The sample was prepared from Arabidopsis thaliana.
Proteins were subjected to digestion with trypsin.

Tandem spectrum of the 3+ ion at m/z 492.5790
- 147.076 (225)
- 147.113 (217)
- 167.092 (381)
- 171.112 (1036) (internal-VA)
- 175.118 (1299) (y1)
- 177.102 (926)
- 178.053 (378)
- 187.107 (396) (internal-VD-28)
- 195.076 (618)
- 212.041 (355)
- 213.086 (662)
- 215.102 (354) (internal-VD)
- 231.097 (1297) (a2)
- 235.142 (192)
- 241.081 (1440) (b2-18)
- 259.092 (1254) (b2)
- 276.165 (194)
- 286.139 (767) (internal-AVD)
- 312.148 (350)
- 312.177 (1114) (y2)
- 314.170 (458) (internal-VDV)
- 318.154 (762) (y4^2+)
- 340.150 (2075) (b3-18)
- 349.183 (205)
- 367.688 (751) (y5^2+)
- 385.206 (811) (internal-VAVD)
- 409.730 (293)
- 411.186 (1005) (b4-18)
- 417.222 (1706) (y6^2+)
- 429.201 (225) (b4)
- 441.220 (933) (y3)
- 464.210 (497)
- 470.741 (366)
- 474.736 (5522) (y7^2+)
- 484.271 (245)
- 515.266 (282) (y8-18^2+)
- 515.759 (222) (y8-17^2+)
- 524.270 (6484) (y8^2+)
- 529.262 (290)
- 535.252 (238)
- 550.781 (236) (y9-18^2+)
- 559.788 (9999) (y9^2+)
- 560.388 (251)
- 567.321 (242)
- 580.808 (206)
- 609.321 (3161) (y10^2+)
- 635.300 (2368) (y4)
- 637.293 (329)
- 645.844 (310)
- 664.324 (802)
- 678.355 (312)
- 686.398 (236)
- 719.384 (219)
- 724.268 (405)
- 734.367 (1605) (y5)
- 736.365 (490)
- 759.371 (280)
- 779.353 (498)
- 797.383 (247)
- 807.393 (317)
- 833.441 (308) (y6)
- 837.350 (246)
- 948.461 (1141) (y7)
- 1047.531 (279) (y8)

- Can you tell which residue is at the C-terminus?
  Arginine, R.

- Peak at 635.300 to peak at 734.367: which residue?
  Observed 99.067, residue mass 99.068, matched to valine (V).

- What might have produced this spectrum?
  - EEVAVDVVH[Carbamidomethyl]EHR [90%]

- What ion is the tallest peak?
  The ion y9^2+ accounts for m/z 559.788: the last 9 residues (AVDVVHEHR), charge 2+.

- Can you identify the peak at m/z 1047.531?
  m/z 1047.531 = y8; the last 8 residues (VDVVHEHR), charge 1+.

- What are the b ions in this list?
  b2 and b4.